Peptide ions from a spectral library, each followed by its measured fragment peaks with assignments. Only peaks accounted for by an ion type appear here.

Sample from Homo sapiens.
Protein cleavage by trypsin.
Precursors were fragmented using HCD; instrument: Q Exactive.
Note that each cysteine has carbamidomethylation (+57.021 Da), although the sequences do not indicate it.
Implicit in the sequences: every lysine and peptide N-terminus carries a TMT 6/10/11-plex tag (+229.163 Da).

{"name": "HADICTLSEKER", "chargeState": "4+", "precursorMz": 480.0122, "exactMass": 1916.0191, "mzs": [110.071, 112.087, 133.043, 158.092, 175.119, 184.118, 187.072, 201.123, 219.637, 230.170, 234.091, 244.075, 262.086, 274.122, 277.151, 331.214, 333.693, 339.235, 357.159, 367.229, 375.170, 395.735, 410.271, 438.267, 439.251, 487.308, 495.793, 537.310, 546.317, 553.294, 574.341, 617.327, 617.820, 626.333, 638.383, 644.394, 666.378, 682.875, 703.383, 740.386, 773.438, 860.468, 877.496, 909.443, 990.579], "intensities": [7, 2, 16, 3, 18, 10, 1, 6, 6, 28, 4, 3, 4, 2, 60, 10, 3, 8, 2, 42, 2, 3, 1, 13, 30, 2, 28, 3, 50, 100, 3, 3, 6, 49, 3, 3, 12, 8, 3, 2, 2, 7, 5, 2, 2], "assignment": ["immonium H", "immonium R-NH3", "immonium C(cam)", "y1-NH3+", "y1+", "b1++", "internal-AD", "internal-LS", "b2++", "intact tag", "internal-CT-CO", "internal-CT-H2O", "internal-CT", "internal-IC", "b3++", "y3++", "b4++", "a1+", "internal-ICT-H2O", "b1+", "internal-ICT", "y4++", "a2+", "b2+", "y5++", "internal-EK", "y6++", "y7-H2O++", "y7++", "b3+", "internal-SEK", "y8-H2O++", "y8-NH3++", "y8++", "a4+", "y3-NH3+", "b4+", "y9++", "internal-SEKE", "y10++", "y4-NH3+", "y5-NH3+", "y5+", "b6-H2O+", "y6+"]}
Match confidence: near certain

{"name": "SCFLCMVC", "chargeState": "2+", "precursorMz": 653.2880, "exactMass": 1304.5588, "mzs": [104.053, 120.081, 133.043, 179.049, 230.171, 278.118, 317.203, 477.236, 596.310, 624.306, 709.396, 737.391, 869.428, 897.423, 1000.469, 1028.462], "intensities": [16, 25, 41, 100, 40, 20, 6, 32, 34, 82, 22, 73, 60, 94, 9, 13], "assignment": ["immonium M", "immonium F", "immonium C(cam)", "y1+", "intact tag", "y2+", "b1+", "b2+", "a3+", "b3+", "a4+", "b4+", "a5+", "b5+", "a6+", "b6+"]}
Match confidence: near certain